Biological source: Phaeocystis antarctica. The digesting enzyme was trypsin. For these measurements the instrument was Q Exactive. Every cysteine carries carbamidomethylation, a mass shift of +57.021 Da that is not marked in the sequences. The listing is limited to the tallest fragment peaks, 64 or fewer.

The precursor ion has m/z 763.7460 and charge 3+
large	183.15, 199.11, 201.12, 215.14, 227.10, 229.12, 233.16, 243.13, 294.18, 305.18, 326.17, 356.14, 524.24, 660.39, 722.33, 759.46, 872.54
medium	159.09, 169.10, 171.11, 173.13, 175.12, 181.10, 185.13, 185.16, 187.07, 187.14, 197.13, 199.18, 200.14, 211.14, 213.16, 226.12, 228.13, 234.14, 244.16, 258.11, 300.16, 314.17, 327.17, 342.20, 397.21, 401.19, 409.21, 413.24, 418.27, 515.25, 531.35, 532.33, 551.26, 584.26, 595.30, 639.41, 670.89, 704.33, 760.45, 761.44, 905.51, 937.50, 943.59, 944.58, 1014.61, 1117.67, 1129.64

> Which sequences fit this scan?
VEPEEPAPTPLDAALVEIIASK
Est. probability: 0.99

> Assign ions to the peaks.
EPE internal 356.14
b(3)+ 326.17
a(2)+ 201.12
b(2)+ 229.12
y(7)+ 759.46
y(6)+ 660.39
y(3)+ 305.18
y(8)+ 872.54
y(11)+ 1129.64
y(2)+ 234.14
y(4)+ 418.27
b(5)+ 584.26
LDA internal 300.16
PLDA internal 397.21
y(5)+ 531.35
y(9)+ 943.59
LVE internal 342.20
y(15)-H2O++ 760.45
y(10)+ 1014.61
ALVE internal 413.24
DAA internal 258.11

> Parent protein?
Uncharacterized protein (PANT1444_LOCUS20830, A0A7S0NFV5), residues 47 to 68.

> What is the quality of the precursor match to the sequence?
m/z calculated: 763.7457. Resulting error: +0.4 ppm.

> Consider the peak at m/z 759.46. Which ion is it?
The annotation at m/z 759.46 is y(7)+, which stands for the last 7 residues (VEIIASK), charge 1+.

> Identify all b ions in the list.
b2, b3 and b5.